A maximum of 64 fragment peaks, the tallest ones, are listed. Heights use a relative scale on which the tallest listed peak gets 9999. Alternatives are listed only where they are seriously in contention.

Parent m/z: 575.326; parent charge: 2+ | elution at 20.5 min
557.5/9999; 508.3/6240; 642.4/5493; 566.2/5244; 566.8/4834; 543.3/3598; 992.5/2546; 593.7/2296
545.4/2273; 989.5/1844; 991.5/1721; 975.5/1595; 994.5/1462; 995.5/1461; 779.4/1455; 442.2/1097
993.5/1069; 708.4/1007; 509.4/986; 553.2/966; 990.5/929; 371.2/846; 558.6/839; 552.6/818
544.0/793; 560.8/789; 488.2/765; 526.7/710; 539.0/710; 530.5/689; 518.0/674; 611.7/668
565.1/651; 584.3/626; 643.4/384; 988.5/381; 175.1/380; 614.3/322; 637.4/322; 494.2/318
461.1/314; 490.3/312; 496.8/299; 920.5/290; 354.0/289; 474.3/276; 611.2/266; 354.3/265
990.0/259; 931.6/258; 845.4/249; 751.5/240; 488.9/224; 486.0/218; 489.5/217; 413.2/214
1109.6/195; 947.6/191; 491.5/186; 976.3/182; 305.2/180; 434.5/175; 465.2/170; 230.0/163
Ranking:
#1 (+304.21)-HAEHPVR (secure)
Molecular formula: C44[13C]7H81N15[15N]2O13 | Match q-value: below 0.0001 | Source protein: Uncharacterized protein (KY5_3378c, A0A291QA49) | Order not shown by the fragments: P5-V6
Annotation: 175.1 -> y1 | 371.2 -> y3 | 508.3 -> y4 | 637.4 -> y5 | 708.4 -> y6 | 442.2 -> b1 | 642.4 -> b3 | 779.4 -> b4 | 975.5 -> b6 | 490.3 -> y4-18 | 614.3 -> a3 | 751.5 -> a4 | 566.2 -> p-18^2 | 509.4 -> y4+i | 643.4 -> b3+i

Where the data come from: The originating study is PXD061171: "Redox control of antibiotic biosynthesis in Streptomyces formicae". The origin of the sample is Streptomyces formicae. Recorded for this sample: material: whole-cell biomass; medium: SFM agar; time: 5 days growth. Protease for the digest: trypsin. The instrument in this experiment was Orbitrap Eclipse; ions were fragmented by CID. Fragments were measured at unit resolution, so match them within 0.5 m/z.